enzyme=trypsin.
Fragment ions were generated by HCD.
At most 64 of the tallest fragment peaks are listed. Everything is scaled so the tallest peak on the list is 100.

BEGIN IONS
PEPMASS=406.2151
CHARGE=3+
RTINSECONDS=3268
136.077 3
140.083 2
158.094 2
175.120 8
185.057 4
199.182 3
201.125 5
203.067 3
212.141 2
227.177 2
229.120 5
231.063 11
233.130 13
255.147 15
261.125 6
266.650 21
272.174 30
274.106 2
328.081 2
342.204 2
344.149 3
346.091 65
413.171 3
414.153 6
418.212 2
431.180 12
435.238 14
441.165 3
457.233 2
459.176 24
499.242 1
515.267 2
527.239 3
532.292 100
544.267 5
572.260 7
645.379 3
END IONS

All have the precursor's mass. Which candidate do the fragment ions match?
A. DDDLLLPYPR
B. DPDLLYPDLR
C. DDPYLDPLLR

Candidate A, DDDLLLPYPR. Matches among the b and y ions: 10 for A, 1 for B and 2 for C.

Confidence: 99%
Peak labels: 532.29 -> y4; 346.09 -> b3; 272.17 -> y2; 459.18 -> b4; 266.65 -> y4^2; 255.15 -> y2-17; 435.24 -> y3; 233.13 -> internal PY-28; 431.18 -> a4; 231.06 -> b2; 175.12 -> y1; 572.26 -> b5; 261.13 -> internal PY; 201.13 -> internal DL-28; 229.12 -> internal DL; 544.27 -> a5; 344.15 -> internal DDL; 203.07 -> a2; 136.08 -> imm(Y); 441.17 -> b4-18; 199.18 -> internal LL-28; 645.38 -> y5; 328.08 -> b3-18; 515.27 -> y4-17; 342.20 -> internal DLL; 227.18 -> internal LL; 158.09 -> y1-17; 418.21 -> y3-17; 457.23 -> internal DDLL